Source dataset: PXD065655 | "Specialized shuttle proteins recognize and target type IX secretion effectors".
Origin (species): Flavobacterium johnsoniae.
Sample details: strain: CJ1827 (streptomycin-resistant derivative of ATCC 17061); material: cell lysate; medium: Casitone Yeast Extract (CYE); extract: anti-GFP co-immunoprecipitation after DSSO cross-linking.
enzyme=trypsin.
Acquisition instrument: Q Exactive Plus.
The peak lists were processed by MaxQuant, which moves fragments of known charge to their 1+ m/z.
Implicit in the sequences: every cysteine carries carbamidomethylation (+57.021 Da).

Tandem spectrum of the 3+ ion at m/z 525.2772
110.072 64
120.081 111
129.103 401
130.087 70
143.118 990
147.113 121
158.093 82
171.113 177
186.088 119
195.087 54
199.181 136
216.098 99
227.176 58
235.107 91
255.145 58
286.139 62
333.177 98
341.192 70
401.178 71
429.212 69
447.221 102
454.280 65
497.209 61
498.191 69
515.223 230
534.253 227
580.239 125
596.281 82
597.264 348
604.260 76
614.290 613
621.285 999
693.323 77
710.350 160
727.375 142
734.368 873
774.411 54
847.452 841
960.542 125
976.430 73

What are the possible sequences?
NANTNVIILSSNGEK, confident

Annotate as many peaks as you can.
621.285  y6
734.368  y7
847.452  y8
614.290  b6
129.103  y1-H2O
597.264  b6-NH3
515.223  b5
534.253  y5
710.350  b7-NH3
727.375  b7
199.181  internal II-CO
960.542  y9
147.113  y1
186.088  b2
447.221  y4
216.098  internal NT
333.177  y3
158.093  a2
596.281  b6-H2O
604.260  y6-NH3
401.178  b4
130.087  y1-NH3
498.191  b5-NH3
429.212  y4-H2O
497.209  b5-H2O
227.176  internal II

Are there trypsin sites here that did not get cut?
Zero.